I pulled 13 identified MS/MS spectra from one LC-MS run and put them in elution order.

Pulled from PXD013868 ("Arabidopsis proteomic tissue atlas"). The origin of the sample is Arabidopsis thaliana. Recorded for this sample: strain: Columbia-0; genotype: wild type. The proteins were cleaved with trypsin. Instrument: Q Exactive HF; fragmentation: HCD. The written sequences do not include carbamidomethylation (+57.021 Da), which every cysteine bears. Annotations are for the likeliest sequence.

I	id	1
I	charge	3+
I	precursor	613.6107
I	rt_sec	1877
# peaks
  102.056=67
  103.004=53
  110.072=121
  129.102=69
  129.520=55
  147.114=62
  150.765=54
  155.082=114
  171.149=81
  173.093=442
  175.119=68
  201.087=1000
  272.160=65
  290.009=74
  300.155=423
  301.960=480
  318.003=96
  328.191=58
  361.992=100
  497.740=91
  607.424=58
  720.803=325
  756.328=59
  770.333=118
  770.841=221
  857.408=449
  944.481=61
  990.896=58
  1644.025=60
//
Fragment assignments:
175.119 y1
857.408 y8
497.740 y9++
720.803 y13++
770.333 y14++
201.087 b2
300.155 b3
173.093 a2
272.160 a3
102.056 E immonium
110.072 H immonium
Best match: AEVVSEDDHPESGTPNR
P(correct): 90%
Next best: -
Chemical formula: C74H115N23O32
Explained intensity: 64%
Backbone bonds with an ion: 6 of 16
Precursor neutral mass: 1837.810 Da

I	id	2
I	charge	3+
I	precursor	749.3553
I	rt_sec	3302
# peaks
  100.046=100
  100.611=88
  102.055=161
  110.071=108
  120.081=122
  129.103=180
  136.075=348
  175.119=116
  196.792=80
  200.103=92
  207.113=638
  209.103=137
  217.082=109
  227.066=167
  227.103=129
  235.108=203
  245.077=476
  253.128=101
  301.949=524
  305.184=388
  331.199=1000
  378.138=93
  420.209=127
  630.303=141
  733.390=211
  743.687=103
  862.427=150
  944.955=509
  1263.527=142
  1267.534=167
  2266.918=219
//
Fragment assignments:
175.119 y1
733.390 y6
862.427 y7
944.955 y16++
630.303 y16+++
245.077 b2
227.066 b2-H2O
102.055 a1
217.082 a2
743.687 precursor-NH3+++
Best match: EDIPPKEVSEMEESDVKER
P(correct): 90%
Next best: -
Chemical formula: C93H152N24O38S
Explained intensity: 30%
Backbone bonds with an ion: 5 of 18
Precursor neutral mass: 2245.044 Da

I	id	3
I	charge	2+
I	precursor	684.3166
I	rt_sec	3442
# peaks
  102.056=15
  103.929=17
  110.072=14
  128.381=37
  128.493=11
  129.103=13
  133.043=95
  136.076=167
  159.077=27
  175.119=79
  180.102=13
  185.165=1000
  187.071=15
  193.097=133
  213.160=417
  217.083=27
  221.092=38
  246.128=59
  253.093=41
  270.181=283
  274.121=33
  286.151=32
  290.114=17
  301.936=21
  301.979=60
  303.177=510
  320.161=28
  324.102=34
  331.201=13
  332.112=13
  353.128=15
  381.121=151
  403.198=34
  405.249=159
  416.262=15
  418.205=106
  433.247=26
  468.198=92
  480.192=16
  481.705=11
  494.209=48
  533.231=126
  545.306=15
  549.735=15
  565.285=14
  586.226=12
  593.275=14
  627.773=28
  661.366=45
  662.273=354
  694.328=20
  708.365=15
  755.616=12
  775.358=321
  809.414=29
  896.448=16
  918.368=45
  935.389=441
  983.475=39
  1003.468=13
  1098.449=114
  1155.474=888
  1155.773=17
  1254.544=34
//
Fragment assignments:
175.119 y1
303.177 y2
418.205 y3
533.231 y4
662.273 y5
775.358 y6
935.389 y7
468.198 y7++
1098.449 y8
549.735 y8++
1155.474 y9
1254.544 y10
627.773 y10++
213.160 b2
270.181 b3
433.247 b4
593.275 b5
286.151 y2-NH3
918.368 y7-NH3
185.165 a2
405.249 a4
193.097 internal GY-CO
221.092 internal GY
246.128 internal CI-CO
274.121 internal CI
320.161 internal VGY
324.102 internal YC
381.121 internal GYC
480.192 internal VGYC
494.209 internal GYCI
102.056 E immonium
133.043 C(cam) immonium
136.076 Y immonium
Best match: LVGYCIEDDQR
P(correct): 99%
Next best: -
Chemical formula: C57H90N16O21S
Explained intensity: 90%
Backbone bonds with an ion: 10 of 10
Precursor neutral mass: 1366.619 Da

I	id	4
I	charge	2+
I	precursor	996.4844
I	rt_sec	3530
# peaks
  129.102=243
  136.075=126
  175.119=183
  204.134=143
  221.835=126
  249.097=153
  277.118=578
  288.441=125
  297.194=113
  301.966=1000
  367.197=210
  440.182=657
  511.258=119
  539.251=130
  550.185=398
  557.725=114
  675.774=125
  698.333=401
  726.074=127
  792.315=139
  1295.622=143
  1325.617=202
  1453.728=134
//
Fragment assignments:
204.134 y2
367.197 y3
698.333 y6
1325.617 y12
1453.728 y13
277.118 b2
440.182 b3
539.251 b4
129.102 y1-H2O
511.258 a4
136.075 Y immonium
Best match: FEYVKEDGQVVTTEYGK
P(correct): 90%
Next best: -
Chemical formula: C90H134N20O31
Explained intensity: 52%
Backbone bonds with an ion: 7 of 16
Precursor neutral mass: 1990.954 Da

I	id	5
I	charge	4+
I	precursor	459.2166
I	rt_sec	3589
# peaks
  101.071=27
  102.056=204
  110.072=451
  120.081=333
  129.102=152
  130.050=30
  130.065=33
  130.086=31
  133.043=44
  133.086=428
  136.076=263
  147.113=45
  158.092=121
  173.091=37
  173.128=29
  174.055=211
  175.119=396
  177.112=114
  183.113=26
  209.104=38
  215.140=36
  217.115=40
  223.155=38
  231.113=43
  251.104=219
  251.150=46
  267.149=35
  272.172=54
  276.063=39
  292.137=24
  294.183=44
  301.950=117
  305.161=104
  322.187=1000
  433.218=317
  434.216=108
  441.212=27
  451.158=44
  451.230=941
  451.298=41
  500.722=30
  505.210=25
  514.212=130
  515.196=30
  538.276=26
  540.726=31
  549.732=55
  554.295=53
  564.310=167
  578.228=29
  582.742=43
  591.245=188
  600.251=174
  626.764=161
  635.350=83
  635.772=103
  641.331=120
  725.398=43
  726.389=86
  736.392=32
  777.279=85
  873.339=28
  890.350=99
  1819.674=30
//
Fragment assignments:
175.119 y1
322.187 y2
451.230 y3
564.310 y4
635.350 y5
736.392 y6
276.063 b2
777.279 b6
890.350 b7
514.212 b8++
549.732 b9++
600.251 b10++
635.772 b11++
158.092 y1-NH3
305.161 y2-NH3
433.218 y3-H2O
217.115 y3-H2O++
515.196 b4-H2O
873.339 b7-NH3
505.210 b8-H2O++
540.726 b9-H2O++
591.245 b10-H2O++
626.764 b11-H2O++
133.043 a1
173.091 internal AT
209.104 internal HA
223.155 internal LH-CO
251.150 internal LH
102.056 E immonium
110.072 H immonium
120.081 F immonium
Best match: CDKEEDLHATALEFR
P(correct): 99%
Next best: -
Chemical formula: C77H120N22O28S
Explained intensity: 68%
Backbone bonds with an ion: 10 of 14
Precursor neutral mass: 1832.837 Da

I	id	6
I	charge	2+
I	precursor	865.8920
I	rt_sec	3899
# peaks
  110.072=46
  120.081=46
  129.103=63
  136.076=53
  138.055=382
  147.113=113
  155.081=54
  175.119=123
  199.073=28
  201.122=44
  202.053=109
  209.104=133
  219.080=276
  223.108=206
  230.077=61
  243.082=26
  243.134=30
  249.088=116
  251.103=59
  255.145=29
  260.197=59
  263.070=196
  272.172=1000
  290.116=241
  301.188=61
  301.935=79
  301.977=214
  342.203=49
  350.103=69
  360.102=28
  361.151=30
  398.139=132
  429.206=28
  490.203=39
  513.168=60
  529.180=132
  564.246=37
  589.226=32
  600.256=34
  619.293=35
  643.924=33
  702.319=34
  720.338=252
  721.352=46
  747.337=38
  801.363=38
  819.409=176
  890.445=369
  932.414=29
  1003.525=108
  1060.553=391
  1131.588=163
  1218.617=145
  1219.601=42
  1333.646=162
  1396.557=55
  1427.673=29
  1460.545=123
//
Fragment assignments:
147.113 y1
260.197 y2
619.293 y5
720.338 y6
819.409 y7
890.445 y8
1003.525 y9
1060.553 y10
1131.588 y11
1218.617 y12
1333.646 y13
251.103 b2
398.139 b3
513.168 b4
129.103 y1-H2O
223.108 a2
350.103 internal M[+15.9949]DS
360.102 internal DDE
136.076 Y immonium
Best match: SYM[+15.9949]DSAGLAVTDDEIK
P(correct): 99%
Next best: -
Chemical formula: C72H115N17O30S
Explained intensity: 39%
Backbone bonds with an ion: 12 of 15
Precursor neutral mass: 1729.769 Da

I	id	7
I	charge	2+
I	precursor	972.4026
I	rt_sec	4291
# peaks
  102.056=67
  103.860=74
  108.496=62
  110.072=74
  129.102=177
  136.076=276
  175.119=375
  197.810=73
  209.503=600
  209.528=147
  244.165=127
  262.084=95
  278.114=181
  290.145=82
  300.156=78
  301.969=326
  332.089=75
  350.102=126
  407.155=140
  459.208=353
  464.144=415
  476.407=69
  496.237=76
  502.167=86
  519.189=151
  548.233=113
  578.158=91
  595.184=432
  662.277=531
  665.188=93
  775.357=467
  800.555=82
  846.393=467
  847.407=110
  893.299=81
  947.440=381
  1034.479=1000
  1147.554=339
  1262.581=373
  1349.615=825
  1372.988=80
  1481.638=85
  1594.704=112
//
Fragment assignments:
175.119 y1
290.145 y2
548.233 y4
662.277 y5
775.357 y6
846.393 y7
947.440 y8
1034.479 y9
1147.554 y10
1262.581 y11
1349.615 y12
1594.704 y14
350.102 b3
464.144 b4
595.184 b5
332.089 b3-H2O
578.158 b5-NH3
665.188 b6-NH3
893.299 b8-NH3
262.084 internal M[+15.9949]N
102.056 E immonium
Best match: DSM[+15.9949]NMSDLSTALNEEDR
P(correct): 99%
Next best: -
Chemical formula: C74H122N22O35S2
Explained intensity: 66%
Backbone bonds with an ion: 13 of 16
Precursor neutral mass: 1942.791 Da

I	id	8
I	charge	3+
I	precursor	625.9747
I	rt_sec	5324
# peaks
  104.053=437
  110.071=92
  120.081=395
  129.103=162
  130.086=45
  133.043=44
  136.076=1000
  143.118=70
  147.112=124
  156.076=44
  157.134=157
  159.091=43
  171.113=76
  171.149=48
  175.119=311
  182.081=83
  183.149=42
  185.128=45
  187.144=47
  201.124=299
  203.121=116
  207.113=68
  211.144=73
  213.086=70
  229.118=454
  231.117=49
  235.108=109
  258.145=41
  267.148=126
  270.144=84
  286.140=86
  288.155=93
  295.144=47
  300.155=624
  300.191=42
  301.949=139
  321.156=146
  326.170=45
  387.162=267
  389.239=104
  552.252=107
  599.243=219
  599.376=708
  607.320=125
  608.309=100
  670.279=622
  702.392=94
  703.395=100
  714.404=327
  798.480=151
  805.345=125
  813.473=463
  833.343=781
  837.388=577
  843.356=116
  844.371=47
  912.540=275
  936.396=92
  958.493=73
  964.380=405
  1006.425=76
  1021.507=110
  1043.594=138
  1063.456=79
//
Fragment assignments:
147.112 y1
389.239 y3
599.376 y5
300.191 y5++
714.404 y6
813.473 y7
912.540 y8
387.162 b3
599.243 b5
670.279 b6
833.343 b7
964.380 b8
1063.456 b9
129.103 y1-H2O
130.086 y1-NH3
258.145 y2-H2O
805.345 a7
183.149 internal PL-CO
203.121 internal MV-CO
207.113 internal AY-CO
211.144 internal PL
213.086 internal DP
231.117 internal MV
235.108 internal AY
326.170 internal DPL
104.053 M immonium
136.076 Y immonium
Best match: RDDPDAYMVVDPLLEK
P(correct): 99%
Next best: -
Chemical formula: C82H130N20O28S
Explained intensity: 55%
Backbone bonds with an ion: 10 of 15
Protein match: Peptidyl-prolyl cis-trans isomerase CYP57 (CYP57, Q6Q152)
Precursor neutral mass: 1874.902 Da

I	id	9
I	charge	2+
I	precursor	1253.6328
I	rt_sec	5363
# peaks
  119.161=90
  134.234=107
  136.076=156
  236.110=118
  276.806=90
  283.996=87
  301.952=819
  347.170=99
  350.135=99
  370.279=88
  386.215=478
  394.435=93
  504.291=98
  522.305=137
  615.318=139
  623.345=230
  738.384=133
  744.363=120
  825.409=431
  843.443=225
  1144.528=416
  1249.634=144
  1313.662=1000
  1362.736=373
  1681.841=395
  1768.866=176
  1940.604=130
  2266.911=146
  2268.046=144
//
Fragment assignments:
386.215 y3
615.318 y5
744.363 y6
843.443 y7
1144.528 y9
1681.841 y14
1768.866 y15
522.305 b5
623.345 b6
738.384 b7
825.409 b8
1249.634 b12
1362.736 b13
504.291 b5-H2O
Best match: IVATHTDSPDVLIWDVETQPNR
P(correct): 90%
Next best: -
Chemical formula: C110H172N30O37
Explained intensity: 52%
Backbone bonds with an ion: 10 of 21
Protein match: WD-40 repeat-containing protein MSI4 (MSI4, O22607)
Precursor neutral mass: 2505.251 Da

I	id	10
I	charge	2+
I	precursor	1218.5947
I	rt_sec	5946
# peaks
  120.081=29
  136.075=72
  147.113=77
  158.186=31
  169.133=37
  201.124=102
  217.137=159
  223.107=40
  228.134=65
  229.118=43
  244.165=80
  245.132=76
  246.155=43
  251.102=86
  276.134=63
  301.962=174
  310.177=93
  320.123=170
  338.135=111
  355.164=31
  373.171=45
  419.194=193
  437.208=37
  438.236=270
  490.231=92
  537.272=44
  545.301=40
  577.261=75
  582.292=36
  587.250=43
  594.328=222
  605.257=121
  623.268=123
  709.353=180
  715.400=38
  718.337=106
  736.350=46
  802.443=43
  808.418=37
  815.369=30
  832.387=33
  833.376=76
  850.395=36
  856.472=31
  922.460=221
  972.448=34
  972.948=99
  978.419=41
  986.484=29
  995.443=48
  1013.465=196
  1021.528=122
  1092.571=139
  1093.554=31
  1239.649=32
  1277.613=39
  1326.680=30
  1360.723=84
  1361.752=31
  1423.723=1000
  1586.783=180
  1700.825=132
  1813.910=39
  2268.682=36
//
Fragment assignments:
147.113 y1
310.177 y2
438.236 y4
594.328 y6
709.353 y7
808.418 y8
922.460 y9
1021.528 y10
1092.571 y11
1239.649 y12
1326.680 y13
1423.723 y14
1586.783 y15
1700.825 y16
1813.910 y17
1093.554 y21++
251.102 b2
338.135 b3
437.208 b4
623.268 b6
736.350 b7
850.395 b8
1013.465 b9
320.123 b3-H2O
419.194 b4-H2O
490.231 b5-H2O
605.257 b6-H2O
718.337 b7-H2O
832.387 b8-H2O
833.376 b8-NH3
995.443 b9-H2O
223.107 a2
201.124 internal DL-CO
228.134 internal LN
229.118 internal DL
373.171 internal SVAD
120.081 F immonium
136.075 Y immonium
Best match: SYSVADLNYPSFAVNVDGVGAYK
P(correct): 99%
Next best: -
Chemical formula: C111H162N26O36
Explained intensity: 76%
Backbone bonds with an ion: 18 of 22
Protein match: Subtilisin-like protease SBT1.7 (SBT1.7, O65351)
Precursor neutral mass: 2435.175 Da

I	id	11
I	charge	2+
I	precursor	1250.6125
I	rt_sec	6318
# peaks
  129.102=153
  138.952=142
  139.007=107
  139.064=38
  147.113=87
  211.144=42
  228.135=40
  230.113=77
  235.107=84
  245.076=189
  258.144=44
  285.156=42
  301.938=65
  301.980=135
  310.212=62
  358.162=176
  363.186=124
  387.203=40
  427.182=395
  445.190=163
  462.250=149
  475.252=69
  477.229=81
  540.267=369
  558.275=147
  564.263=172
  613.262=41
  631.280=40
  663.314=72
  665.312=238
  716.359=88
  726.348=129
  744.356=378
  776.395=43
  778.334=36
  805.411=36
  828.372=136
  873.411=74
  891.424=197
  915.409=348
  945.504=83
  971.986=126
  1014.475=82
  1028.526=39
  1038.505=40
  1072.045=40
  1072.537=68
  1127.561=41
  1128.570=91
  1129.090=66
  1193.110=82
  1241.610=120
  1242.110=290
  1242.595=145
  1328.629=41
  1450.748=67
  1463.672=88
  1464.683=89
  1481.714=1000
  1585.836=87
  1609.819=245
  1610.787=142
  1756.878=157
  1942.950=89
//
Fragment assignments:
147.113 y1
363.186 y3
477.229 y4
564.263 y5
665.312 y6
828.372 y7
915.409 y8
1014.475 y9
1127.561 y10
1481.714 y13
1609.819 y14
805.411 y14++
1756.878 y15
1942.950 y16
971.986 y16++
1028.526 y17++
1072.045 y18++
1128.570 y19++
1193.110 y20++
245.076 b2
358.162 b3
445.190 b4
558.275 b5
744.356 b6
891.424 b7
1585.836 b13
129.102 y1-H2O
258.144 y2-H2O
1464.683 y13-NH3
427.182 b4-H2O
540.267 b5-H2O
726.348 b6-H2O
873.411 b7-H2O
716.359 a6
1241.610 precursor-H2O++
1242.110 precursor-NH3++
387.203 internal SLW
462.250 internal WFK
1072.537 y18++ M+1
Best match: DEISLWFKPQELVSYTSNSEK
P(correct): 99%
Next best: -
Chemical formula: C113H170N26O38
Explained intensity: 78%
Backbone bonds with an ion: 17 of 20
Precursor neutral mass: 2499.210 Da

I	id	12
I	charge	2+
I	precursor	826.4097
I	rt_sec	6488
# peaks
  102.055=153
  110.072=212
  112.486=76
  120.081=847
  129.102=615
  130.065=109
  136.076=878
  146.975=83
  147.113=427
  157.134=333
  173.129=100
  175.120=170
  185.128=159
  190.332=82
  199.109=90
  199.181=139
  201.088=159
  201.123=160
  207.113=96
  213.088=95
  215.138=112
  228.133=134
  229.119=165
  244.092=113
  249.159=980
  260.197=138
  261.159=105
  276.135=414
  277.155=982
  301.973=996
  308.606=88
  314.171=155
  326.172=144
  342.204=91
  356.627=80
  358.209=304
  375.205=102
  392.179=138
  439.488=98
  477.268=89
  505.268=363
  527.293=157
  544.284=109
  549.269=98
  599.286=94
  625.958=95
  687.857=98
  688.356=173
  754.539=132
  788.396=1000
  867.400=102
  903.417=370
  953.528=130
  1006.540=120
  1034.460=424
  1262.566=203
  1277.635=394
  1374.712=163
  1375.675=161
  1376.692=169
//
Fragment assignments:
147.113 y1
549.269 y5
788.396 y8
903.417 y9
1034.460 y10
1262.566 y12
1375.675 y13
277.155 b2
505.268 b4
129.102 y1-H2O
249.159 a2
477.268 a4
342.204 internal LID
136.076 Y immonium
Best match: YLIDLMDPAAGMVDK
P(correct): 99%
Next best: -
Chemical formula: C73H118N16O23S2
Explained intensity: 45%
Backbone bonds with an ion: 8 of 14
Precursor neutral mass: 1650.805 Da

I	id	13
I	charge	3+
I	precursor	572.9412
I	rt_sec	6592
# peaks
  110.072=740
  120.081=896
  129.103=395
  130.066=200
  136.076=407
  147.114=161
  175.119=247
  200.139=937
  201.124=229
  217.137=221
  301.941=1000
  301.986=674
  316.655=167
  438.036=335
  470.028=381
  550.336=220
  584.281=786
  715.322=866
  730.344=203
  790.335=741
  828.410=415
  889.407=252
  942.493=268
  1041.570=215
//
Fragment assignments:
175.119 y1
584.281 y4
715.322 y5
828.410 y6
790.335 b6
889.407 b7
120.081 F immonium
Best match: M[+15.9949]RLDEEVLMDFFR
P(correct): 90%
Next best: -
Chemical formula: C75H117N19O23S2
Explained intensity: 38%
Backbone bonds with an ion: 5 of 12
Precursor neutral mass: 1715.802 Da